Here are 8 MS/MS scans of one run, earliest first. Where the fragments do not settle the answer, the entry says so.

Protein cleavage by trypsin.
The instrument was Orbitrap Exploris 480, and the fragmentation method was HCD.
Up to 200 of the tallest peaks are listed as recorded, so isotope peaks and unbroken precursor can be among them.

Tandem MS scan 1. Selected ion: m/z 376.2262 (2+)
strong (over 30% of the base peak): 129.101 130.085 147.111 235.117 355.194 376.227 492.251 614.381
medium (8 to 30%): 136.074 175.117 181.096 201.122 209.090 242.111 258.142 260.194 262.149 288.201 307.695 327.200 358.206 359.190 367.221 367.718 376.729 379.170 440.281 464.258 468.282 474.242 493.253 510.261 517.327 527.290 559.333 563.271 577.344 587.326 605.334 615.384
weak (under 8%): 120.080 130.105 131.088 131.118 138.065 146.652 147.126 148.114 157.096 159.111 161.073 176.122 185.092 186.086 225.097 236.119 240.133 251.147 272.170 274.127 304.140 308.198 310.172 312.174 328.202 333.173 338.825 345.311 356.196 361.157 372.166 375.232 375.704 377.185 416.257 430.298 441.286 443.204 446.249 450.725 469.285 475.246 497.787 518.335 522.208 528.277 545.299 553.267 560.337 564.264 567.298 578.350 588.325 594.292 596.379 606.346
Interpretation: HPSGLIK
Probability correct: 95%
Theoretical neutral mass: 750.4388 Da | Matched intensity: 61%
Fragment ions: 147.111 is y1 +K | 260.194 is y2 +I | 430.298 is y4 +GL | 517.327 is y5 +S | 614.381 is y6 +P | 307.695 is y6²⁺ | 235.117 is b2 +HP | 379.170 is b4 +SG | 492.251 is b5 +L | 605.334 is b6 +I | 129.101 is y1-H2O | 130.085 is y1-NH3 | 304.140 is b3-H2O | 361.157 is b4-H2O | 474.242 is b5-H2O | 587.326 is b6-H2O | 464.258 is a5 | 577.344 is a6 | 367.221 is precursor-H2O²⁺ | 157.096 is internal-PS-CO | 185.092 is internal-PS | 240.133 is internal-SGL-H2O | 242.111 is internal-PSG | 258.142 is internal-SGL | 355.194 is internal-PSGL | 130.105 is y1-H2O iso1 | 131.088 is y1-NH3 iso1 | 148.114 is y1 iso1 | 236.119 is b2 iso1 | 308.198 is y6²⁺ iso1 | 356.196 is internal-PSGL iso1 | 367.718 is precursor-H2O²⁺ iso1 | 475.246 is b5-H2O iso1 | 493.253 is b5 iso1 | 518.335 is y5 iso1 | 578.350 is a6 iso1 | 588.325 is b6-H2O iso1 | 615.384 is y6 iso1

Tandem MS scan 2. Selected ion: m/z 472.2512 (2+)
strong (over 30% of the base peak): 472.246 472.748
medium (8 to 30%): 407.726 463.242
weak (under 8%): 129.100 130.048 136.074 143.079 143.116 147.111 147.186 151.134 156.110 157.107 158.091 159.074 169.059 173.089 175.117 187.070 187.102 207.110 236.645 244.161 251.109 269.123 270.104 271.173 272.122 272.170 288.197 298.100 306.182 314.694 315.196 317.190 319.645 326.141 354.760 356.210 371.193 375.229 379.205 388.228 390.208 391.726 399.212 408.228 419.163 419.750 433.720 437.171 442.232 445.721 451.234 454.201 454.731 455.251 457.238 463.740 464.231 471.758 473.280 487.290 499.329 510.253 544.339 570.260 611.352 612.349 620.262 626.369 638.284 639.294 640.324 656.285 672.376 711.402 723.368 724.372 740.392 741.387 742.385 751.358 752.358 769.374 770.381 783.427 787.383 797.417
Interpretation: EGERPSLR
Probability correct: 90%
Theoretical neutral mass: 942.4883 Da | Matched intensity: 85%
Fragment ions: 175.117 is y1 +R | 288.197 is y2 +L | 375.229 is y3 +S | 236.645 is y4²⁺ +P | 314.694 is y5²⁺ +R | 407.726 is y7²⁺ +GE | 187.070 is b2 +EG | 769.374 is b7 | 157.107 is y1-H2O | 158.091 is y1-NH3 | 271.173 is y2-NH3 | 611.352 is y5-NH3 | 306.182 is y5-NH3²⁺ | 740.392 is y6-NH3 | 797.417 is y7-NH3 | 399.212 is y7-NH3²⁺ | 169.059 is b2-H2O | 298.100 is b3-H2O | 454.201 is b4-H2O | 638.284 is b6-H2O | 319.645 is b6-H2O²⁺ | 751.358 is b7-H2O | 159.074 is a2 | 463.242 is precursor-H2O²⁺ | 472.246 is precursor²⁺ | 315.196 is y5²⁺ iso1 | 408.228 is y7²⁺ iso1 | 463.740 is precursor-H2O²⁺ iso1 | 472.748 is precursor²⁺ iso1 | 752.358 is b7-H2O iso1 | 770.381 is b7 iso1

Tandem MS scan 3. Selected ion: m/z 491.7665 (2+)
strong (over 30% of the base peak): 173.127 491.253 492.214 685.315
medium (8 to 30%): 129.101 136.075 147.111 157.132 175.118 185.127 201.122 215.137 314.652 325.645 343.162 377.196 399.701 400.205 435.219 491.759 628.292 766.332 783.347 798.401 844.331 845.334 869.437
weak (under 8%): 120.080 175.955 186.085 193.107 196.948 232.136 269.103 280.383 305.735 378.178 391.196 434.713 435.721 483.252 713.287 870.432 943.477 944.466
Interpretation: IAIGHGQMR
Probability correct: 85%
Other candidates: something unlisted (prob. 15%)
Theoretical neutral mass: 981.5178 Da | Matched intensity: 40%
Fragment ions: 175.118 is y1 +R | 628.292 is y5 | 314.652 is y5²⁺ | 685.315 is y6 +G | 343.162 is y6²⁺ | 798.401 is y7 +I | 399.701 is y7²⁺ | 869.437 is y8 +A | 435.219 is y8²⁺ | 185.127 is b2 +IA | 391.196 is y7-NH3²⁺ | 157.132 is a2 | 483.252 is precursor-NH3²⁺ | 491.759 is precursor²⁺ | 186.085 is internal-GQ | 400.205 is y7²⁺ iso1 | 435.721 is y8²⁺ iso1

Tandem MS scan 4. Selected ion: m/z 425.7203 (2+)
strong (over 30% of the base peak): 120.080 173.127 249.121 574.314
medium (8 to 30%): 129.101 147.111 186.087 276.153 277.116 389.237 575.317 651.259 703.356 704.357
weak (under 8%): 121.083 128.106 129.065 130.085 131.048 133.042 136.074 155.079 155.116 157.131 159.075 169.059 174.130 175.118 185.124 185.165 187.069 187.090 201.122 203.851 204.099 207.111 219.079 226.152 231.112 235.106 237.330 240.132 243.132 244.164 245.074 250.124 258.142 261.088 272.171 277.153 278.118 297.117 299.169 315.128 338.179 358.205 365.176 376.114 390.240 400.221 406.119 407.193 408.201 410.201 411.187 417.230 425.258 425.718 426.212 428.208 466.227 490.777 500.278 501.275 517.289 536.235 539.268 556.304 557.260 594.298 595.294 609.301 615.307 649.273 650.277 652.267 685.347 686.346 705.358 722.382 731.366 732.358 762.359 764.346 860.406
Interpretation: FEGQLEK
Probability correct: 98%
Theoretical neutral mass: 849.4232 Da | Matched intensity: 72%
Fragment ions: 147.111 is y1 +K | 276.153 is y2 +E | 389.237 is y3 +L | 517.289 is y4 +Q | 574.314 is y5 +G | 703.356 is y6 +E | 277.116 is b2 +FE | 129.101 is y1-H2O | 130.085 is y1-NH3 | 258.142 is y2-H2O | 556.304 is y5-H2O | 685.347 is y6-H2O | 249.121 is a2 | 425.718 is precursor²⁺ | 159.075 is internal-EG-CO | 169.059 is internal-EG-H2O | 186.087 is internal-GQ | 187.069 is internal-EG | 243.132 is internal-LE | 297.117 is internal-EGQ-H2O | 299.169 is internal-GQL | 315.128 is internal-EGQ | 428.208 is internal-EGQL | 120.080 is Imm-F | 121.083 is Imm-F iso1 | 187.090 is internal-GQ iso1 | 250.124 is a2 iso1 | 278.118 is b2 iso1 | 390.240 is y3 iso1 | 575.317 is y5 iso1 | 686.346 is y6-H2O iso1 | 704.357 is y6 iso1 | 705.358 is y6 iso2

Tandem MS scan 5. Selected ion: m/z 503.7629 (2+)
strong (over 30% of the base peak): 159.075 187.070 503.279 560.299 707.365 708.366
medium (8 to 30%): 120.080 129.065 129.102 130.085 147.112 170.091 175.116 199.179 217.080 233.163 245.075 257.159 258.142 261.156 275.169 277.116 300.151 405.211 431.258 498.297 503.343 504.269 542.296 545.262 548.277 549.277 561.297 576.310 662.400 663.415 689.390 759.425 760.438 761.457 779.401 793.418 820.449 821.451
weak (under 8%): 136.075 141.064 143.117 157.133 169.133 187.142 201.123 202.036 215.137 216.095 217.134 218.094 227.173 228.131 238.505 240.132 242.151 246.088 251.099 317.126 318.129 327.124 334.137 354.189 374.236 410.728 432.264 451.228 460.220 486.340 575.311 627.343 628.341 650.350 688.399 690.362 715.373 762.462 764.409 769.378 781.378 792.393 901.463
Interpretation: GEIFIDGQK
Probability correct: 65%
Other candidates: something unlisted (prob. 35%)
Fragment ions: 147.112 is y1 +K | 275.169 is y2 +Q | 707.365 is y6 | 354.189 is y6²⁺ | 820.449 is y7 +I | 410.728 is y7²⁺ | 187.070 is b2 +GE | 300.151 is b3 +I | 560.299 is b5 +FI | 129.102 is y1-H2O | 130.085 is y1-NH3 | 257.159 is y2-H2O | 258.142 is y2-NH3 | 542.296 is b5-H2O | 159.075 is a2 | 233.163 is internal-IF-CO | 261.156 is internal-IF | 503.279 is internal-EIFI | 120.080 is Imm-F | 708.366 is y6 iso1 | 821.451 is y7 iso1

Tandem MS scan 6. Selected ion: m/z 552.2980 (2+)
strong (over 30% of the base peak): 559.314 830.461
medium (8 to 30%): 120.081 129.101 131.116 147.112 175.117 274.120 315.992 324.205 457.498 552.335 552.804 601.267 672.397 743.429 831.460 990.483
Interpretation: IC[Carbamidomethyl]SALAEIAR
Probability correct: 95%
Theoretical neutral mass: 1102.5805 Da | Matched intensity: 63%
Fragment ions: 175.117 is y1 +R | 559.314 is y5 | 672.397 is y6 +L | 743.429 is y7 +A | 830.461 is y8 +S | 990.483 is y9 +C[Carbamidomethyl] | 274.120 is b2 +IC[Carbamidomethyl] | 831.460 is y8 iso1

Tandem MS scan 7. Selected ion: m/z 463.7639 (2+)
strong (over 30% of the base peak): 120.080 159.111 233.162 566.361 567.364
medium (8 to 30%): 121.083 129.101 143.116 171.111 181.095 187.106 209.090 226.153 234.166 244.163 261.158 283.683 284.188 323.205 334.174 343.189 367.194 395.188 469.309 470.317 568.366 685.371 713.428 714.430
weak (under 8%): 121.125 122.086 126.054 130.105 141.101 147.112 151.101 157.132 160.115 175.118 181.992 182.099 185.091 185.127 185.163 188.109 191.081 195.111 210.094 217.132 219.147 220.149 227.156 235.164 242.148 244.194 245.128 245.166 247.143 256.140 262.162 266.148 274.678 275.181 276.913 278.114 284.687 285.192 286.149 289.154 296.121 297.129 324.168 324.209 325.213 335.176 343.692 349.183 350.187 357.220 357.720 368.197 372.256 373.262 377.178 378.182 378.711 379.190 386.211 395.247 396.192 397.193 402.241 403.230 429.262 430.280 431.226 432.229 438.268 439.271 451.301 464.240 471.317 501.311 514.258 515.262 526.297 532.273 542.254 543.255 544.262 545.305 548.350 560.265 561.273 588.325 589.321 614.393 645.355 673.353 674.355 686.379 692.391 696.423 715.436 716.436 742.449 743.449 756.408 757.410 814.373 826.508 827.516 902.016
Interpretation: GLAPWLNR
Probability correct: 45%
Other candidates: something unlisted (prob. 55%)
Fragment ions: 175.118 is y1 +R | 402.241 is y3 +LN | 588.325 is y4 +W | 685.371 is y5 +P | 343.189 is y5²⁺ | 756.408 is y6 +A | 378.711 is y6²⁺ | 171.111 is b2 +GL | 242.148 is b3 +A | 286.149 is y4-NH3²⁺ | 143.116 is a2 | 343.692 is y5²⁺ iso1 | 686.379 is y5 iso1 | 757.410 is y6 iso1

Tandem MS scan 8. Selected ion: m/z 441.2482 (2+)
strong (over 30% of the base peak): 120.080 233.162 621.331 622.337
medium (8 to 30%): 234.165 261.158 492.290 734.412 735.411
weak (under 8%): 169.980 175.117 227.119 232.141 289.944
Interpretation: FIEFIGR
Probability correct: 95%
Theoretical neutral mass: 880.4807 Da | Matched intensity: 95%
Fragment ions: 175.117 is y1 +R | 232.141 is y2 +G | 492.290 is y4 +FI | 621.331 is y5 +E | 734.412 is y6 +I | 261.158 is b2 +FI | 233.162 is a2 | 120.080 is Imm-F | 234.165 is a2 iso1 | 622.337 is y5 iso1 | 735.411 is y6 iso1